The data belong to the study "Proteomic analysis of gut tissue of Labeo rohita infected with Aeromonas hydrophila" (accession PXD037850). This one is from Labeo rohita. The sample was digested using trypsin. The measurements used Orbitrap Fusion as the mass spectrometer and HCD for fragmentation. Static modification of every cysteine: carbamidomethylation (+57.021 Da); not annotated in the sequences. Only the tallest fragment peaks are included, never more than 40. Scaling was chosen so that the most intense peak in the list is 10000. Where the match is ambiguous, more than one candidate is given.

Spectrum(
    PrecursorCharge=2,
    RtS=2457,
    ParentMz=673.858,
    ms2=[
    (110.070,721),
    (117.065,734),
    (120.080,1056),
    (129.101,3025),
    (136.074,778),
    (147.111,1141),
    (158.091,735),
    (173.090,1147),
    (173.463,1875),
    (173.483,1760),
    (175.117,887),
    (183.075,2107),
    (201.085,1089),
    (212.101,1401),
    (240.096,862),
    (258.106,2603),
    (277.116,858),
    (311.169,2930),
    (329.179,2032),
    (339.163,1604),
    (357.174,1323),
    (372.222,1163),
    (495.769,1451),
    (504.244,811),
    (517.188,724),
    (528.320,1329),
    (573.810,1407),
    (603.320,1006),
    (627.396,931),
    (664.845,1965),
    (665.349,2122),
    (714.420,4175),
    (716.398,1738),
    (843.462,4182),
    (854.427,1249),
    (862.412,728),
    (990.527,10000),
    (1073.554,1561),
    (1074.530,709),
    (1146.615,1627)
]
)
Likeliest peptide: EAGVFESVRPAGK, firm
PTMs: none; Formula: C59H95N17O19; Calculated mass: 1345.6990 Da; Bonds covered: 9 of 12; Protein match: Cytochrome c oxidase subunit 6C (H4Q32_012496, A0ABQ8MM03); Residues: 64-76; Organism: Labeo rohita; Order not fixed by the main ion series: E1-A2, P10-G12
Peak assignments: y1 at 147.11; y4 at 372.22; y5 at 528.32; y6 at 627.40; y7 at 714.42; y8 at 843.46; y9 at 990.53; y9²⁺ at 495.77; y11 at 1146.62; y11²⁺ at 573.81; b2 at 201.09; b3 at 258.11; b4 at 357.17; b5 at 504.24; y1-H2O at 129.10; b2-H2O at 183.08; b3-H2O at 240.10; b4-H2O at 339.16; a2 at 173.09; a4 at 329.18; p-H2O²⁺ at 664.85; int FE at 277.12; imm(F) at 120.08; p-H2O²⁺ isotope at 665.35